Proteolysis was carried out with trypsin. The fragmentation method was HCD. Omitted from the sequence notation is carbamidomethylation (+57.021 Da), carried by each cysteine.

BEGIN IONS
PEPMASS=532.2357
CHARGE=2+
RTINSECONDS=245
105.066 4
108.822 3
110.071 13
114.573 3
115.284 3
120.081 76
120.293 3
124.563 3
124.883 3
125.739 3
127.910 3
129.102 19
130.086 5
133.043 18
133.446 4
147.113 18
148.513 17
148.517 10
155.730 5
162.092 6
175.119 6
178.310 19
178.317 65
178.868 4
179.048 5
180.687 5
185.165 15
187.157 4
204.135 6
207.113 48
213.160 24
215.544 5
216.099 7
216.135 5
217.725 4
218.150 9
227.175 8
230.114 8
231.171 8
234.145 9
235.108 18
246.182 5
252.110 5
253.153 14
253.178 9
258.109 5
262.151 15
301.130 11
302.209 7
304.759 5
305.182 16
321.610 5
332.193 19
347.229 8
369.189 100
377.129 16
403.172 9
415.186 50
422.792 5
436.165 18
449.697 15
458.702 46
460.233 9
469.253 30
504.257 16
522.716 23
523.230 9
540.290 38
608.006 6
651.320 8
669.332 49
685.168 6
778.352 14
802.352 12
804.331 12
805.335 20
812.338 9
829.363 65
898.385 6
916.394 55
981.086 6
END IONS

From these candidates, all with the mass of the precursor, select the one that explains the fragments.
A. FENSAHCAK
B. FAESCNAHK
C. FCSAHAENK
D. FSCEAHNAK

Answer: D
The number of matched b and y ions is 4 for A, 4 for B, 4 for C and 11 for D.

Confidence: high, 99%
Fragment ions:
| m/z | ion |
|---|---|
| 147.11 | y1 |
| 218.15 | y2 |
| 332.19 | y3 |
| 469.25 | y4 |
| 540.29 | y5 |
| 669.33 | y6 |
| 829.36 | y7 |
| 415.19 | y7^2 |
| 916.39 | y8 |
| 458.70 | y8^2 |
| 235.11 | b2 |
| 129.10 | y1-H2O |
| 130.09 | y1-NH3 |
| 651.32 | y6-H2O |
| 812.34 | y7-NH3 |
| 898.39 | y8-H2O |
| 449.70 | y8-H2O^2 |
| 377.13 | b3-H2O |
| 207.11 | a2 |
| 523.23 | p-H2O^2 |
| 252.11 | internal-HN |
| 110.07 | immonium H |
| 120.08 | immonium F |
| 133.04 | immonium C(cam) |